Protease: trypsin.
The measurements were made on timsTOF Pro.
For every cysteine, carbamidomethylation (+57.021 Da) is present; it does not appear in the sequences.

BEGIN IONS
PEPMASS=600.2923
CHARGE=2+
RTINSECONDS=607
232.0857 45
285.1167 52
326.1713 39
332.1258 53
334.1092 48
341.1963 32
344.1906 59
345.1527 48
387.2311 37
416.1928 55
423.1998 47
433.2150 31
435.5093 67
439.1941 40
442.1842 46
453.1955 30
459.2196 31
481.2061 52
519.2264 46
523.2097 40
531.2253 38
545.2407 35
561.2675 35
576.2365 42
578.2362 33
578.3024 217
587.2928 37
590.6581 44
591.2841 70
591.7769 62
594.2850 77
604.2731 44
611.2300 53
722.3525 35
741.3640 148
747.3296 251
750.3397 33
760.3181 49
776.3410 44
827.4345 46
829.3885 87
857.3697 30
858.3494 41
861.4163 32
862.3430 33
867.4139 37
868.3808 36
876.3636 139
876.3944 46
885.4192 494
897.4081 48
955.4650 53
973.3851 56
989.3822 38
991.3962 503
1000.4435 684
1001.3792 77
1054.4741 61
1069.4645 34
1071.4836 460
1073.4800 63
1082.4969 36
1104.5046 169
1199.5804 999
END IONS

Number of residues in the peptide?
Residue count: 11.

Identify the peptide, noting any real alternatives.
  KADGSYGAFQR (very strong, 99%)

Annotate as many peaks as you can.
1199.5804 is parent; 1000.4435 is y9; 885.4192 is y8; 1071.4836 is y10; 578.3024 is y5; 741.3640 is y6; 591.2841 is parent-18^2; 591.7769 is parent-17^2; 897.4081 is b9; 604.2731 is b6-18; 439.1941 is internal YGAF; 867.4139 is y8-18; 750.3397 is b8; 433.2150 is y3-17; 459.2196 is b5

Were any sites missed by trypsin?
The enzyme failed to cut after K1, giving a count of 1.

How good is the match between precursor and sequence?
Referenced to the computed m/z of 600.2938, the error is -2.5 ppm.

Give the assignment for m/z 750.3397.
You are looking at b8 at m/z 750.3397, which corresponds to the first 8 residues (KADGSYGA), charge 1+.

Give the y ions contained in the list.
y5, y6, y8, y9 and y10.